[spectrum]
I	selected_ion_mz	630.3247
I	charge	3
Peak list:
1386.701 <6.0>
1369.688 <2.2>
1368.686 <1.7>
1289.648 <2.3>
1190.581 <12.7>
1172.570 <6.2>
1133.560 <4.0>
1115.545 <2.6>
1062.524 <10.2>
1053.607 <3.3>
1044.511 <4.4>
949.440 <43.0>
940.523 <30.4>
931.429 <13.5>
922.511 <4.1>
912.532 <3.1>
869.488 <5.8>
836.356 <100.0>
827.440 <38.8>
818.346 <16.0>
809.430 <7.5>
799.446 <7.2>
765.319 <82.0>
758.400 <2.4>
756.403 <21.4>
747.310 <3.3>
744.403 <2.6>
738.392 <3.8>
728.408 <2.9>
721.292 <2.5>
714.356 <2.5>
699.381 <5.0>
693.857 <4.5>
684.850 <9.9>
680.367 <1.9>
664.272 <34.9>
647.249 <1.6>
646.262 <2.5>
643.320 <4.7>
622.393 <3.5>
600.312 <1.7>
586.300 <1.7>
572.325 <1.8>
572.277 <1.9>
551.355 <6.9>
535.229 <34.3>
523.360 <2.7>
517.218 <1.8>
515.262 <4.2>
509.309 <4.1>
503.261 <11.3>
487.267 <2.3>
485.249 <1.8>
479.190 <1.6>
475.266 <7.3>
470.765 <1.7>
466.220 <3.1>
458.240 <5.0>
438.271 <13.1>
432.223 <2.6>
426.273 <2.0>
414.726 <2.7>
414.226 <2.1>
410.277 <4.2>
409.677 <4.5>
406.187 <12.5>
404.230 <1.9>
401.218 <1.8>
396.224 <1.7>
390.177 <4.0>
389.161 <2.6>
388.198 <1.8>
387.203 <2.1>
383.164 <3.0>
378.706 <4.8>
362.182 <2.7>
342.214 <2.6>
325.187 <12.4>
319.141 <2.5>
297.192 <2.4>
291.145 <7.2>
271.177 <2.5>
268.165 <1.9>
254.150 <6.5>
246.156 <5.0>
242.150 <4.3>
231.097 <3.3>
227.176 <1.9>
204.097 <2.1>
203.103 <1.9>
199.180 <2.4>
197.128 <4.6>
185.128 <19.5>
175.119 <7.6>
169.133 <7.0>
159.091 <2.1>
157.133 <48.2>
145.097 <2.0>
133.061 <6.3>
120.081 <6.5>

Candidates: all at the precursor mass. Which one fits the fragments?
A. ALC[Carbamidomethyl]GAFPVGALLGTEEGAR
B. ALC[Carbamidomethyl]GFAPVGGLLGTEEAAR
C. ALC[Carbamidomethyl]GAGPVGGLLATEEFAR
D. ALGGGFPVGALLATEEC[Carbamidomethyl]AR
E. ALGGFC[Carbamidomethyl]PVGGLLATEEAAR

Answer: D
Looking at matched b and y ions, we get 5 for A, 4 for B, 5 for C, 24 for D and 5 for E.

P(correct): 99%
Annotated peaks:
175.119	y1
246.156	y2
406.187	y3
535.229	y4
664.272	y5
765.319	y6
383.164	y6++
836.356	y7
949.440	y8
1062.524	y9
1133.560	y10
1190.581	y11
1289.648	y12
1386.701	y13
693.857	y13++
185.128	b2
242.150	b3
503.261	b6
600.312	b7
699.381	b8
756.403	b9
827.440	b10
940.523	b11
1053.607	b12
389.161	y3-NH3
517.218	y4-H2O
646.262	y5-H2O
647.249	y5-NH3
747.310	y6-H2O
818.346	y7-H2O
409.677	y7-H2O++
931.429	y8-H2O
466.220	y8-H2O++
1044.511	y9-H2O
1115.545	y10-H2O
1172.570	y11-H2O
1368.686	y13-H2O
1369.688	y13-NH3
684.850	y13-H2O++
485.249	b6-H2O
738.392	b9-H2O
809.430	b10-H2O
922.511	b11-H2O
157.133	a2
475.266	a6
572.325	a7
728.408	a9
799.446	a10
912.532	a11
169.133	int. PV-CO
197.128	int. PV
199.180	int. LL-CO
203.103	int. TE-CO
227.176	int. LL
231.097	int. TE
254.150	int. PVG
319.141	int. GGGF
325.187	int. PVGA
401.218	int. GFPV
438.271	int. PVGAL
551.355	int. PVGALL
120.081	Imm-F